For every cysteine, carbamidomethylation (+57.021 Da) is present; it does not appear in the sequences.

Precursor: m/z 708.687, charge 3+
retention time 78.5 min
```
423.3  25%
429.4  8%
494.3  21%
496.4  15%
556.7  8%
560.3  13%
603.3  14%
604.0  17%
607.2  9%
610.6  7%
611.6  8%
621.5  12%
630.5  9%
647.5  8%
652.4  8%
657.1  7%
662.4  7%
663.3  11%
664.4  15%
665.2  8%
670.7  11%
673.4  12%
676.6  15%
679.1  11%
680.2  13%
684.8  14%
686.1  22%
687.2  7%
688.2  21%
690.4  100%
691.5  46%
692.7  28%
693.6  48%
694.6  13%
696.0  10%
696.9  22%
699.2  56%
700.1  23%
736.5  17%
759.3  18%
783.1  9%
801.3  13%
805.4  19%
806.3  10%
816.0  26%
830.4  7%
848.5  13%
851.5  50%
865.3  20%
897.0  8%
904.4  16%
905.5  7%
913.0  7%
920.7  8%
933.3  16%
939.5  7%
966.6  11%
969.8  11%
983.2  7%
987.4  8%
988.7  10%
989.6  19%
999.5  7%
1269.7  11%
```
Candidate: ADLEMQIES(+27.99)LTEELAYLK
Certainty: 0.60
Close rivals: ADLEMQIESLT(+27.99)EELAYLK (prob. 0.20)
Same sequence; the site is what is uncertain.
Source protein: Keratin, type I cytoskeletal 10 (KRT10, P13645)
Location: 267-284
Taxon: Homo sapiens
Precursor neutral mass: 2123.039 Da
Explained peaks under the best match: 423.3 -> y3, 429.4 -> b4, 494.3 -> y4, 560.3 -> b5, 607.2 -> y5, 621.5 -> b11-H2O^2, 630.5 -> b11^2, 662.4 -> y11^2, 688.2 -> b6, 736.5 -> y6, 759.3 -> b13^2, 783.1 -> y13^2, 801.3 -> b7, 816.0 -> b14^2, 848.5 -> y14^2 or y7-NH3, 851.5 -> b15^2, 865.3 -> y7, 913.0 -> y15^2, 933.3 -> b16^2, 966.6 -> y8, 969.8 -> y16^2, 989.6 -> b17^2

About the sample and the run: Organism of origin: Homo sapiens. Proteins were subjected to digestion with trypsin. For these measurements the instrument was LTQ Orbitrap Elite and fragmentation was done by CID. Fragment tolerance: 0.5 m/z.